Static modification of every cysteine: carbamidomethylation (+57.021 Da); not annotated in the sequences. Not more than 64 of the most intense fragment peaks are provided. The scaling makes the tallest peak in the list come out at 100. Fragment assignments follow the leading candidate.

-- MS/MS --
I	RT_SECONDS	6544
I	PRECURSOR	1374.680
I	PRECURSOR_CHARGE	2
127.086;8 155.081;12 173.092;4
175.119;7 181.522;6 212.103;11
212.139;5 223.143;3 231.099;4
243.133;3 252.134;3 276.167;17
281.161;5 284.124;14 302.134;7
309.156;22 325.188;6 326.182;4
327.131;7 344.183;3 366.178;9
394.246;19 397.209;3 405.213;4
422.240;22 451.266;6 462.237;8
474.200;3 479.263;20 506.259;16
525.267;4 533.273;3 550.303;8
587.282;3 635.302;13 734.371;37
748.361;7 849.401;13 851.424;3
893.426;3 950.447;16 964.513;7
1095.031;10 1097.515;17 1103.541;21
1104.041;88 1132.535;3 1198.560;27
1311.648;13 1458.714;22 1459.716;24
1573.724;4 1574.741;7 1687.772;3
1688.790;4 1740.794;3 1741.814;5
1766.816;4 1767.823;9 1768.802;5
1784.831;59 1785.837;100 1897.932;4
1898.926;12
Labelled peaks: 175.119 y1; 276.167 y2; 405.213 y3; 506.259 y4; 635.302 y5; 734.371 y6; 849.401 y7; 950.447 y8; 1097.515 y9; 1198.560 y10; 1311.648 y11; 1458.714 y12; 1687.772 y14; 1784.831 y15; 1897.932 y16; 1103.541 y19^2+; 173.092 b2; 302.134 b3; 851.424 b9; 964.513 b10; 1766.816 y15-H2O; 1767.823 y15-NH3; 1095.031 y19-NH3^2+; 155.081 b2-H2O; 284.124 b3-H2O; 397.209 b4-H2O; 525.267 b6-H2O; 212.103 internal-PN; 231.099 internal-TE; 243.133 internal-EL; 252.134 internal-GPP; 309.156 internal-PPN; 325.188 internal-PNL; 327.131 internal-PND; 344.183 internal-TEL; 366.178 internal-GPPN; 422.240 internal-PPNL; 474.200 internal-PNDF; 587.282 internal-PNDFL; 1459.716 y12 isotope; 1688.790 y14 isotope; 1785.837 y15 isotope
Assignment: ATELAGPPNLPNDFLTFTDVETETR
Confidence in the match: 90%
Modifications: none | Explained intensity: 72% | Backbone bonds with an ion: 18 of 24 | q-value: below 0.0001 | Organism: Toxoplasma gondii | Neutral mass: 2747.345 Da

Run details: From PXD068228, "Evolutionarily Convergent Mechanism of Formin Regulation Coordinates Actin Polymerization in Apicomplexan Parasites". Biological source: Toxoplasma gondii ME49. Sample conditions: strain: ME49; extract: in-gel tryptic digest. Enzyme: trypsin. Instrument: Orbitrap Eclipse.